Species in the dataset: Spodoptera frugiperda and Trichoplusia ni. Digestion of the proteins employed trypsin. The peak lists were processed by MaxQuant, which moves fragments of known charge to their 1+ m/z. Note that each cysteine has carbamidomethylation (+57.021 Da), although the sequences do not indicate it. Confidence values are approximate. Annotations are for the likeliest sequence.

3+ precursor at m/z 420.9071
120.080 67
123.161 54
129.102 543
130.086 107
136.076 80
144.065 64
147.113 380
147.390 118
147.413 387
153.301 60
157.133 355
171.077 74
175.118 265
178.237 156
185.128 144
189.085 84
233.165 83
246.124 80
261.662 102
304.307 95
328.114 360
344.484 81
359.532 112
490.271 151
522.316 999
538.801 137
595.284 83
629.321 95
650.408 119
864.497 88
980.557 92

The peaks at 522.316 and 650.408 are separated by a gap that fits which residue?
Gap 128.092: lysine (K), residue mass 128.095.

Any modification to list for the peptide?
No reportable modification.

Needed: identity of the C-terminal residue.
R (arginine).

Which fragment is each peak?
y4 522.316, internal PDD 328.114, a2 157.133, y1 175.118, y8(2+) 490.271, b2 185.128, y9(2+) 538.801, y5 650.408, y9(3+) 359.532, y4(2+) 261.662, y7 864.497

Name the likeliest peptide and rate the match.
1. LAPDDVKPLHR (99%)